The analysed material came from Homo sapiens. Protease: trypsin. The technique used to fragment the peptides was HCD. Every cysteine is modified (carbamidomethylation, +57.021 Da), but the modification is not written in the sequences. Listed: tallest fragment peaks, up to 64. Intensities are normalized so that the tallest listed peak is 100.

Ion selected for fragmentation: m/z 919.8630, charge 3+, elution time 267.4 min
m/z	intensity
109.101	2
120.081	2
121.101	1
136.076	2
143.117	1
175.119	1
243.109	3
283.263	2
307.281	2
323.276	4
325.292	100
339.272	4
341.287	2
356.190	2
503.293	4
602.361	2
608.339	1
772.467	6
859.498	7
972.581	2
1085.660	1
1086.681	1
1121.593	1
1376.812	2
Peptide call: NQILSVLAGLAAMVGYALLSGIVSIQR (fairly confident)
Modifications: none | Mass error: +1.8 ppm | Bonds covered: 9 of 26 | From protein: Metaxin-1 (MTX1, Q13505) | Location: 419-445
Assignments:
859.50  y8
772.47  y7
503.29  y4
243.11  b2
356.19  b3
972.58  y9
602.36  y5
136.08  immonium Y
1085.66  y10
175.12  y1